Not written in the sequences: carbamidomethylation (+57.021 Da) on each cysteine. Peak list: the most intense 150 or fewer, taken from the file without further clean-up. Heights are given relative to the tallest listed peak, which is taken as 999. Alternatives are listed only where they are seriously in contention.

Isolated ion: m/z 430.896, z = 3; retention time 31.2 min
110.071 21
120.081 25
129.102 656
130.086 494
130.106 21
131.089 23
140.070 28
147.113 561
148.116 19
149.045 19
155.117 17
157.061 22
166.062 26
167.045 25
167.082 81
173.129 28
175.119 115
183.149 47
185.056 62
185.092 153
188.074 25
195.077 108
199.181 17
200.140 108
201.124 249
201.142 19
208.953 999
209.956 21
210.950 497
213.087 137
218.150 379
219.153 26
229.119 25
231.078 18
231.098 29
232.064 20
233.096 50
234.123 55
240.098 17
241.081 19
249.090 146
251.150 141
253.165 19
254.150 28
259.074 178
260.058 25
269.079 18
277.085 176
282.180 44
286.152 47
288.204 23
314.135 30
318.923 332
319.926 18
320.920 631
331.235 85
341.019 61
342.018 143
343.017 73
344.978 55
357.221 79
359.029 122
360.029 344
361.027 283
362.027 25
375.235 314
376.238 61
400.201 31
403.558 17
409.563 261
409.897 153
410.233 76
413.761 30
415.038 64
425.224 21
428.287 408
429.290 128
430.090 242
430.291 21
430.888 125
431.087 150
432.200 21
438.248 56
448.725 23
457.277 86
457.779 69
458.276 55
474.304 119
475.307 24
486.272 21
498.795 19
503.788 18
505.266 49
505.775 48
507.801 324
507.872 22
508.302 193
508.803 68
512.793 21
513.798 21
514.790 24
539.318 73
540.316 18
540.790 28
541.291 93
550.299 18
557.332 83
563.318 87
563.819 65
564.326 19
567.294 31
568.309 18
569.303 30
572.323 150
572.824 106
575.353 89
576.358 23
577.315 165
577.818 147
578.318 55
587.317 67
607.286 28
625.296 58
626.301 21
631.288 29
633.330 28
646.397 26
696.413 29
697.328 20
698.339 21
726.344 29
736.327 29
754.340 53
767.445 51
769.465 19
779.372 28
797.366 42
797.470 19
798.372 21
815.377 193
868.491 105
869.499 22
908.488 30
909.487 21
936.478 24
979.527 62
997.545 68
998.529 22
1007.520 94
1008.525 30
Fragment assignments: y1 (147.11), y2 (218.15), y3 (331.24), y4 (428.29), y5 (557.33), y6^2+ (357.22), y7^2+ (413.76), y8^2+ (457.28), y9^2+ (507.80), y10^2+ (572.32), b2 (277.09), y1-H2O (129.10), y1-NH3 (130.09), y2-H2O (200.14), y2-NH3 (201.12), y5-H2O (539.32), y9-H2O^2+ (498.80), y10-H2O^2+ (563.32), b2-CH4SO (213.09), b2-H2O (259.07), b3-CH4SO (314.14), a2 (249.09), prec-CH4SO^3+ (409.56), prec-NH3^3+ (425.22), internal PLA (282.18), internal TSLR (458.28), y1-H2O M+1 (130.11), y1-NH3 M+1 (131.09), y1 M+1 (148.12), y2-H2O M+1 (201.14), y2 M+1 (219.15), prec-CH4SO^3+ M+1 (409.90), prec-CH4SO^3+ M+2 (410.23), y4 M+1 (429.29), y4 M+2 (430.29), y8^2+ M+1 (457.78), y9^2+ M+1 (508.30), y9^2+ M+2 (508.80), y5-H2O M+1 (540.32), y10-H2O^2+ M+1 (563.82), y10-H2O^2+ M+2 (564.33), y10^2+ M+1 (572.82)
Assignment: M(ox)ETSLREPLAK - 99%
Formula: C54H95N15O19S | Monoisotopic mass: 1289.6649 Da | Backbone bonds with an ion: 10 of 10 | Protein: Serine/threonine-protein phosphatase 2A regulatory subunit B'' subunit alpha (PPP2R3A, Q06190) | Position in protein: 523-533 | Species: Homo sapiens | Order not fixed by the main ion series: none

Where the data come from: Species: Homo sapiens. Cleaved with trypsin. Fragmentation used: HCD.